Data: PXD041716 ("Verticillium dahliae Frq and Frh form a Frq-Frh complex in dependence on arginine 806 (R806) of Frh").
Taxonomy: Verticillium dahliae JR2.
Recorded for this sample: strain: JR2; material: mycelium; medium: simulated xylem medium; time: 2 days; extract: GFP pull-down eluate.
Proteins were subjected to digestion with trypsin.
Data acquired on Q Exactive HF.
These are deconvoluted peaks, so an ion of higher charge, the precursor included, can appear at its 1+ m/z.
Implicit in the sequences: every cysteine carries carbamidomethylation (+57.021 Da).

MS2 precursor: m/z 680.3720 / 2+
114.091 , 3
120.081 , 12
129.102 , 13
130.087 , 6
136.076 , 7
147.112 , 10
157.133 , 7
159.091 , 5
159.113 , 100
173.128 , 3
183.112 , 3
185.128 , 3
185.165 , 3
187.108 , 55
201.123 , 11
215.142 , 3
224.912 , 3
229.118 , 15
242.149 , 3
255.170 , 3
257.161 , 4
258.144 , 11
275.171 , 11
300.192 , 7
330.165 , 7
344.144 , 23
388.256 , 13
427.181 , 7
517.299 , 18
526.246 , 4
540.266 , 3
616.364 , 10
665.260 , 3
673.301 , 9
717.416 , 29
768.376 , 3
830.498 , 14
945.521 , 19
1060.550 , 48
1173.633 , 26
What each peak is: y1 = 147.112 | y2 = 275.171 | y3 = 388.256 | y4 = 517.299 | y5 = 616.364 | y6 = 717.416 | y7 = 830.498 | y8 = 945.521 | y9 = 1060.550 | y10 = 1173.633 | b2 = 187.108 | b3 = 300.192 | y1-H2O = 129.102 | y1-NH3 = 130.087 | y2-H2O = 257.161 | y2-NH3 = 258.144 | a2 = 159.113 | internal-TV-CO = 173.128 | internal-TV-H2O = 183.112 | internal-TV = 201.123 | internal-ID = 229.118 | internal-IQ = 242.149 | internal-DLT = 330.165 | internal-IDD = 344.144
Best match: SVIDDLTVEIQK
Conf.: secure
Other possibilities: none close
Calculated monoisotopic mass: 1358.7293 Da; Mass error: +0.1 ppm; Share of listed intensity explained: 85%; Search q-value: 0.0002; Neutral mass: 1358.729 Da